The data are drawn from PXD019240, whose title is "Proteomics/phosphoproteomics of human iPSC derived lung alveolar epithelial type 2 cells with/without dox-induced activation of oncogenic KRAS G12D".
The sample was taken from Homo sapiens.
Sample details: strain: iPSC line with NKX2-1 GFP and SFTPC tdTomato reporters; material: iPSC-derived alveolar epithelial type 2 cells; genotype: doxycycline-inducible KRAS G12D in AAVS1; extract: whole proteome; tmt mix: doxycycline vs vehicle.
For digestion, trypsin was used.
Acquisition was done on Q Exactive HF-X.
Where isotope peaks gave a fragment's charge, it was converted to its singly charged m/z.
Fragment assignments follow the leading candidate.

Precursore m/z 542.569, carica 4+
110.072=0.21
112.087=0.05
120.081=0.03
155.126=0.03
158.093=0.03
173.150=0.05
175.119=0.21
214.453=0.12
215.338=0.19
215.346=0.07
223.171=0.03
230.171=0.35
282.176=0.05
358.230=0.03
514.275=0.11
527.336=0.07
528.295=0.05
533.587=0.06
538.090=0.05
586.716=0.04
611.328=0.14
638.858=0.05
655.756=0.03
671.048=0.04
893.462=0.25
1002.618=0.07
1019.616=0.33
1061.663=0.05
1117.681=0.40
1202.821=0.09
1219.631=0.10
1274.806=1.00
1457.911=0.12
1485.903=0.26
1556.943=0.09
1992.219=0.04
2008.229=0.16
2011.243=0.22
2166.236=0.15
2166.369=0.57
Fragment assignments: 175.12 -> y(1), 514.28 -> y(4), 611.33 -> y(5), 893.46 -> y(8), 1274.81 -> b(5), 1485.90 -> b(7), 1556.94 -> b(8), 158.09 -> y(1)-NH3, 1457.91 -> a(7), 112.09 -> imm(R-NH3), 230.17 -> intact tag
First choice: [+229.1629]-SK[+229.1629]K[+229.1629]QDPNAPPQNR 90%
PTMs: a TMT 6/10/11-plex tag on the N-terminus, a TMT 6/10/11-plex tag on K2 and a TMT 6/10/11-plex tag on K3
Monoisotopic mass: 2166.2478 Da
Explained intensity: 44%
Cleavages seen: 5 of 12
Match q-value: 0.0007
Protein's organism: Homo sapiens
Observed mass: 2166.247 Da